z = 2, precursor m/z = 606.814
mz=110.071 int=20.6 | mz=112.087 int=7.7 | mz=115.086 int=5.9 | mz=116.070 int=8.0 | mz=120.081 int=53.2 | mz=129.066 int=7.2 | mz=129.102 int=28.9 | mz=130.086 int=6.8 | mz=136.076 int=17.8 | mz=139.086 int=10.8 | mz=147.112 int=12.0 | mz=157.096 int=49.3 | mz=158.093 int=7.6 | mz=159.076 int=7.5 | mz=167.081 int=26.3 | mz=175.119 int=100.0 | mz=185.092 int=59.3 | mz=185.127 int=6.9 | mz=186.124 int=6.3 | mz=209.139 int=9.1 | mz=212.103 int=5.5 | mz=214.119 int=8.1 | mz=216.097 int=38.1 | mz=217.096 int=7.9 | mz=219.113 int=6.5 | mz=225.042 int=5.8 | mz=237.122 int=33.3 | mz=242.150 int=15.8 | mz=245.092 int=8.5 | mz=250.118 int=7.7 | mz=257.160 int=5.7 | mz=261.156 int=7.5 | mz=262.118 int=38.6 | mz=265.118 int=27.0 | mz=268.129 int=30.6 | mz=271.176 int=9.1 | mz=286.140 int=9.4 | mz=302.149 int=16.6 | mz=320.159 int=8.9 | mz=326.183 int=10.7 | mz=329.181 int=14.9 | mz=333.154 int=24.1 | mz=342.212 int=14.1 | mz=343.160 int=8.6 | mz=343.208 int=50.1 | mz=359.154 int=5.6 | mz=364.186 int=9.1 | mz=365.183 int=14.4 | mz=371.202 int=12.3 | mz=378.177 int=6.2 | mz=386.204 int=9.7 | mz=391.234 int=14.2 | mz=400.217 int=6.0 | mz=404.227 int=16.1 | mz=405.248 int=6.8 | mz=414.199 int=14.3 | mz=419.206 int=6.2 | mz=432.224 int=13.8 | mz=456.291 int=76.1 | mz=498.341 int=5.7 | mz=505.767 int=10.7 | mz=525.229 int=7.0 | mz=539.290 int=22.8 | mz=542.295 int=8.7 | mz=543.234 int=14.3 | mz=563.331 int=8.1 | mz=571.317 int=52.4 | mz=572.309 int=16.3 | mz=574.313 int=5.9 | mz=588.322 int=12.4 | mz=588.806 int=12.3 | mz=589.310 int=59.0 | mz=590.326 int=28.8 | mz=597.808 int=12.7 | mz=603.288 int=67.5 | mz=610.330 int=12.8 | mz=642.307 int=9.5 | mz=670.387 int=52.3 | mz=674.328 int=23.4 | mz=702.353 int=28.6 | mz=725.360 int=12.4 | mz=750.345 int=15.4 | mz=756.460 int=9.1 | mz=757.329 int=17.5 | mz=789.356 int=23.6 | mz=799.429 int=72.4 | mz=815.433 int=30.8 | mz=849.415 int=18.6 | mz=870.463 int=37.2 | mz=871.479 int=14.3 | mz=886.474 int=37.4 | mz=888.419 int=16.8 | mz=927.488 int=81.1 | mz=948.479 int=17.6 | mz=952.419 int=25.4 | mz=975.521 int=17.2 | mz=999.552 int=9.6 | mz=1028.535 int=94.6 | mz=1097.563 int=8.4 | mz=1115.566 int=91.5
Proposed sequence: PSTGAEVDIPAR
Conf.: 99%
Chemical formula: C51H85N15O19 | Theoretical neutral mass: 1211.6146 Da | Residues whose order the peaks leave open: P10-A11
Matched peaks: y(1)+ = 175.119; y(3)+ = 343.208; y(4)+ = 456.291; y(5)+ = 571.317; y(6)+ = 670.387; y(7)+ = 799.429; y(7)++ = 400.217; y(8)+ = 870.463; y(9)+ = 927.488; y(10)+ = 1028.535; y(11)+ = 1115.566; b(2)+ = 185.092; b(3)+ = 286.140; b(4)+ = 343.160; b(5)+ = 414.199; b(6)+ = 543.234; b(7)+ = 642.307; b(8)+ = 757.329; y(1)-NH3+ = 158.093; y(3)-NH3+ = 326.183; y(10)-H2O++ = 505.767; y(11)-H2O+ = 1097.563; b(2)-H2O+ = 167.081; b(3)-H2O+ = 268.129; b(6)-H2O+ = 525.229; a(2)+ = 157.096; a(5)+ = 386.204; precursor-H2O++ = 597.808; int. GA = 129.066; int. TG = 159.076; int. TGAE = 359.154; imm(R-NH3) = 112.087

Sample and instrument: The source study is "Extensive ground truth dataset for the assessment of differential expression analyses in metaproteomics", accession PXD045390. Proteolysis: trypsin. Spectra from Orbitrap Exploris 480, fragmentation method HCD.